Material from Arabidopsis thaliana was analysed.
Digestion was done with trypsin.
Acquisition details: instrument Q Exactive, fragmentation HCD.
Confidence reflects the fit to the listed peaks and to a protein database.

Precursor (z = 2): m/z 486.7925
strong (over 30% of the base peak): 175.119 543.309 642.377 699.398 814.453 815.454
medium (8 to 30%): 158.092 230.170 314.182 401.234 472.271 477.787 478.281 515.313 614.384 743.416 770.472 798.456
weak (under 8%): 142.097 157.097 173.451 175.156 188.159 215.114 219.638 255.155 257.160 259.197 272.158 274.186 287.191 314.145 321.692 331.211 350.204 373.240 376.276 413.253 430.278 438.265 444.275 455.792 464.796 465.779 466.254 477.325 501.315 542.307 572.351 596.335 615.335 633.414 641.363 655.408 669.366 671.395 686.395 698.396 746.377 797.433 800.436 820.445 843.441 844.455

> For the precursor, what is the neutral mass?
971.570 Da, where the mass equals 2 times (m/z − 1.00728).

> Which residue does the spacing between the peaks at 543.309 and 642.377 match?
The distance between the peaks is 99.068, which fits the residue mass of valine (V), 99.068.

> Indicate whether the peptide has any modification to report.
Yes. Modification entry: a TMT 6/10/11-plex tag on the N-terminus.

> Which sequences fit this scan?
- [+229.1629]-GNAAVGVR - very high, 99%

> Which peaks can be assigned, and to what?
157.10 (VG internal); 158.09 (y1-NH3); 175.12 (y1); 230.17 (whole tag); 257.16 (y2-NH3); 259.20 (a1); 274.19 (y2); 287.19 (b1); 314.18 (y3-NH3); 331.21 (y3); 373.24 (a2); 401.23 (b2); 413.25 (y4-NH3); 430.28 (y4); 444.28 (a3); 472.27 (b3); 477.79 (parent-H2O 2+); 478.28 (parent-NH3 2+); 501.32 (y5); 515.31 (a4); 543.31 (b4); 572.35 (y6); 614.38 (a5); 642.38 (b5); 669.37 (y7-NH3); 686.40 (y7); 699.40 (b6)

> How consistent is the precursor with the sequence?
The theoretical m/z is 486.7930, which gives an error of -1.1 ppm.

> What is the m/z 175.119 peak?
The signal at m/z 175.119 is annotated y1: the last residue (R), charge 1+.

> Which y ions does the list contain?
y1, y2, y3, y4, y5, y6 and y7.

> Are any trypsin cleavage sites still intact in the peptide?
Missed sites: 0.